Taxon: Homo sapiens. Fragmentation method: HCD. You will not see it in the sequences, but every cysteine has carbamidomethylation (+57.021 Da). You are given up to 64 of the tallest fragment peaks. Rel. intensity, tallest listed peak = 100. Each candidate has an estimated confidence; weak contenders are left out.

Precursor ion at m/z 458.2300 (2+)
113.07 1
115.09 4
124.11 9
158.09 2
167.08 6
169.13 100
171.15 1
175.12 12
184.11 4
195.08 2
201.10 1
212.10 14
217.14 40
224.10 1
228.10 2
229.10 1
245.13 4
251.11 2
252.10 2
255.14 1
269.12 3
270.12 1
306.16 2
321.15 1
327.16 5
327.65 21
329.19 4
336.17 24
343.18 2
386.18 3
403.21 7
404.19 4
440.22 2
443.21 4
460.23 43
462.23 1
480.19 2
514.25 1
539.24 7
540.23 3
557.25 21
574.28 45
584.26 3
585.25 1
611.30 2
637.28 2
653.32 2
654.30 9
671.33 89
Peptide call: LMPNGPMR
P(correct): 99%
Competing matches: -
Error: -1.3 ppm | Intensity explained: 67% | Cleavages seen: 6 of 7 | Species: Homo sapiens | Observed mass: 914.445 Da | Order not fixed by the main ion series: L1-M2
Ions assigned: 175.12: y_1, 306.16: y_2, 403.21: y_3, 460.23: y_4, 574.28: y_5, 671.33: y_6, 336.17: y_6^2, 245.13: b_2, 158.09: y_1-NH3, 386.18: y_3-NH3, 443.21: y_4-NH3, 557.25: y_5-NH3, 654.30: y_6-NH3, 327.65: y_6-NH3^2, 217.14: a_2, 184.11: int(PN-CO), 201.10: int(MP-CO), 212.10: int(PN), 229.10: int(MP), 269.12: int(PNG)